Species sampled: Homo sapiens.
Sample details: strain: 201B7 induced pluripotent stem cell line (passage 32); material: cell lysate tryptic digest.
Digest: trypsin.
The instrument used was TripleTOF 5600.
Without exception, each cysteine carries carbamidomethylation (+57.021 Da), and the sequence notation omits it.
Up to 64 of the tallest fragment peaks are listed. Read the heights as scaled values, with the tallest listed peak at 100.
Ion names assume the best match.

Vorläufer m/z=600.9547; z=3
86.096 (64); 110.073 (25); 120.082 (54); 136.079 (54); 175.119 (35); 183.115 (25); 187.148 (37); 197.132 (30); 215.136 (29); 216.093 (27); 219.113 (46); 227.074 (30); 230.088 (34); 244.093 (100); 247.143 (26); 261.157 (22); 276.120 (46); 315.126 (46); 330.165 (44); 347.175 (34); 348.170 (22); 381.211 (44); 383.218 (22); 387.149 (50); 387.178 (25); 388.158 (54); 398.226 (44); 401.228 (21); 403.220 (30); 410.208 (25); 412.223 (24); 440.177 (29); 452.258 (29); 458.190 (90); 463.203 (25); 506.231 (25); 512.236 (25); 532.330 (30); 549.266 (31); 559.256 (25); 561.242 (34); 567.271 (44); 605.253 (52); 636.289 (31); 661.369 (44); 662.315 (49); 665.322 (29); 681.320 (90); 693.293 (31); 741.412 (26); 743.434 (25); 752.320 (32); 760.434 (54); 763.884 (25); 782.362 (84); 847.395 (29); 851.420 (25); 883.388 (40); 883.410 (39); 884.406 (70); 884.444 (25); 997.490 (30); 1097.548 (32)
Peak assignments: b4 at 458.190, y6 at 681.320, y7 at 782.362, L/I immonium at 86.096, F immonium at 120.082, b5 at 605.253, b3 at 387.149, internal-DQA at 315.126, y3 at 381.211, y5 at 567.271, y8 at 883.410, y10 at 1097.548, y5-18 at 549.266, b4-18 at 440.177, y4 at 452.258
Potential peptides:
#1 [+42.0106]-TDQAFVTLTTNDAYAK - 99%
Calculated mass: 1799.8578 Da; Precursor error: -8.6 ppm; Share of listed intensity explained: 32%; Backbone bonds with an ion: 10 of 15; Observed mass: 1799.842 Da; Residues whose order the peaks leave open: T1-Q3, T7-L8, Y14-K16